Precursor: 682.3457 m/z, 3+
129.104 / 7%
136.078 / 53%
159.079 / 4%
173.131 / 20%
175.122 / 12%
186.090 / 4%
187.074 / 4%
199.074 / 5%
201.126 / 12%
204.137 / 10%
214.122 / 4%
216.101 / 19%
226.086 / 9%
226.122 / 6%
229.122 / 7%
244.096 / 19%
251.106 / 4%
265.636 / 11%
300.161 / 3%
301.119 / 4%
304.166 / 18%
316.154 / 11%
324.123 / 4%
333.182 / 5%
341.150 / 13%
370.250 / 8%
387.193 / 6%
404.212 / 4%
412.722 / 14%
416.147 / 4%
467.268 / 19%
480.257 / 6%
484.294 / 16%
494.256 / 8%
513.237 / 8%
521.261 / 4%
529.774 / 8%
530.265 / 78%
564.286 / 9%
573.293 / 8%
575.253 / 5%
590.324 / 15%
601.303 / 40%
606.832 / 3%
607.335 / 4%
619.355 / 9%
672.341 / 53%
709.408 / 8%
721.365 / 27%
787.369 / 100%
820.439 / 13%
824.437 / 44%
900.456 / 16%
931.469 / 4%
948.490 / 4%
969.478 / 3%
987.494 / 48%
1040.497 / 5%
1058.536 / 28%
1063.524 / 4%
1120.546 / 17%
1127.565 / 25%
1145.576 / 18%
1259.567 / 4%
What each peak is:
ion	m/z
y1 +R	175.122
y2 +E	304.166
y4 +PE	530.265
y4++	265.636
y5 +A	601.303
y6 +A	672.341
y7 +D	787.369
y8 +I	900.456
b4	370.250
b5 +N	484.294
b7 +PQ	709.408
b8 +D	824.437
b8++	412.722
b9++ +Y	494.256
b10 +A	1058.536
b10++	529.774
b11 +S	1145.576
b11++	573.293
y4-NH3	513.237
b5-NH3	467.268
b8-NH3++	404.212
b10-NH3++	521.261
b11-H2O	1127.565
b11-H2O++	564.286
int AS	159.079
int SI-CO	173.131
int AN	186.090
int DA	187.074
int SI	201.126
int QD-CO	216.101
int PQ	226.122
int ID	229.122
int QD	244.096
int IDA	300.161
int SID	316.154
int PQD	341.150
int ASID	387.193
int PQDYA	575.253
Imm-Y	136.078
ID: KGLANPQDYASIDAAPEER [99%]
PTMs: none | Calculated mass: 2043.9861 Da | Precursor error: +14.2 ppm | Matched intensity: 77% | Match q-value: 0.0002 | Precursor neutral mass: 2044.015 Da

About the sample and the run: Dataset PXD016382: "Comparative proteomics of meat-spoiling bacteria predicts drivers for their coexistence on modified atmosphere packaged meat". Conditions of this sample: material: bacterial cells; medium: meat simulation medium; time: exponential growth phase. The proteins were cleaved with trypsin. How were the spectra acquired? On Q Exactive HF-X, using HCD.